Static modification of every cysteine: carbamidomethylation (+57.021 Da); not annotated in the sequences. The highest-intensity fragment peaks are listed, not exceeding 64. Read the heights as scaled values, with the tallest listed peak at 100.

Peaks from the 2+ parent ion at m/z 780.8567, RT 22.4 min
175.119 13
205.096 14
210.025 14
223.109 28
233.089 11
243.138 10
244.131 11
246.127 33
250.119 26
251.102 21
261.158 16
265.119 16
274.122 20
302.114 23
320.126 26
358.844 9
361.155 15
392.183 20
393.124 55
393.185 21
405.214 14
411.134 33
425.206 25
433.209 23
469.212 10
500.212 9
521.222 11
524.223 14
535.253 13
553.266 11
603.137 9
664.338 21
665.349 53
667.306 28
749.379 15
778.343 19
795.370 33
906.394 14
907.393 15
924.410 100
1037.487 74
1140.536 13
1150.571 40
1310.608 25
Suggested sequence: YSCLIEQNQYDK (almost certain, 99%)
Theoretical neutral mass: 1559.6926 Da
Precursor mass error: +4.0 ppm
Matched intensity: 63%
Bond coverage: 8 of 11
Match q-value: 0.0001
Observed mass: 1559.699 Da
Order not fixed by the main ion series: Y1-S2, Y10-K12
Ion assignments: a2 (223.109); b2-H2O (233.089); y2-H2O (244.131); internal CL-CO (246.127); b2 (251.102); internal CL (274.122); internal SCL (361.155); b3-H2O (393.124); b3 (411.134); y3 (425.206); internal EQNQ (500.212); b4 (524.223); y4-H2O (535.253); y4 (553.266); y5 (667.306); y6-NH3 (778.343); y6 (795.370); y7-H2O (906.394); y7-NH3 (907.393); y7 (924.410); y8 (1037.487); y9 (1150.571); y10 (1310.608)

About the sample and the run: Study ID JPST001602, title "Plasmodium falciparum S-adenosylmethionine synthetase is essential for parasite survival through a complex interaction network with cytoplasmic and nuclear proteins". Sample conditions: organism: Plasmodium falciparum; strain: NF54; extract: streptavidin pull-down of biotinylated proteins; method: nanoLC-MS/MS Orbitrap Exploris 480 DDA positive mode. The protein sample was treated with trypsin for digestion. Fragmentation type: HCD.